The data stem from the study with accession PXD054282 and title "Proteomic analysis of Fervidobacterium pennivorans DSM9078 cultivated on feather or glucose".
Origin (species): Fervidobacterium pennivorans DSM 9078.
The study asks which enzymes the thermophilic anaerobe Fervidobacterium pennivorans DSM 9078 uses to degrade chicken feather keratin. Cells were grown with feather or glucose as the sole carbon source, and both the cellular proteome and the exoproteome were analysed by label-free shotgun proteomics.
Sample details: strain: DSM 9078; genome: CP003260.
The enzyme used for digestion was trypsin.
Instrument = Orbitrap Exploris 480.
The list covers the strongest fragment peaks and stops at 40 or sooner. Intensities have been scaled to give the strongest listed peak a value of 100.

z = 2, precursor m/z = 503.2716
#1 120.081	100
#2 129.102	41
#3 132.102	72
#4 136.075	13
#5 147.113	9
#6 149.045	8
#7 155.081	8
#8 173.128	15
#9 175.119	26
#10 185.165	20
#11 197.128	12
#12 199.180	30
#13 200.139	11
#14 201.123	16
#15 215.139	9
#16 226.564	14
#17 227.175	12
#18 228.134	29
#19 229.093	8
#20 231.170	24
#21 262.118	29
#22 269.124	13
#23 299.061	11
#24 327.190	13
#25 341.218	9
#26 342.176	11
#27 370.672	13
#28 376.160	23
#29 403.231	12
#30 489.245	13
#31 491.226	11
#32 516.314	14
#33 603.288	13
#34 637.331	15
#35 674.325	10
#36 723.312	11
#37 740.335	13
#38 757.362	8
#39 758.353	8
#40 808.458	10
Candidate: FNNLNATVL
Probability correct: 99%
Calculated monoisotopic mass: 1004.5291 Da
Share of listed intensity explained: 53%
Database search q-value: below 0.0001
Protein: Peroxiredoxin (Ferpe_0763, H9UBI7)
Position in protein: 57-65
Observed mass: 1004.529 Da
Cleavage: one end was not made by the enzyme
Ions assigned: [(132.102, "y1 +L"), (231.170, "y2 +V"), (262.118, "b2 +FN"), (376.160, "b3 +N"), (489.245, "b4 +L"), (603.288, "b5 +N"), (674.325, "b6 +A"), (757.362, "b7-H2O"), (758.353, "b7-NH3"), (173.128, "int TV-CO"), (200.139, "int NL-CO"), (201.123, "int TV"), (228.134, "int NL"), (229.093, "int NN"), (342.176, "int NNL"), (120.081, "imm. F")]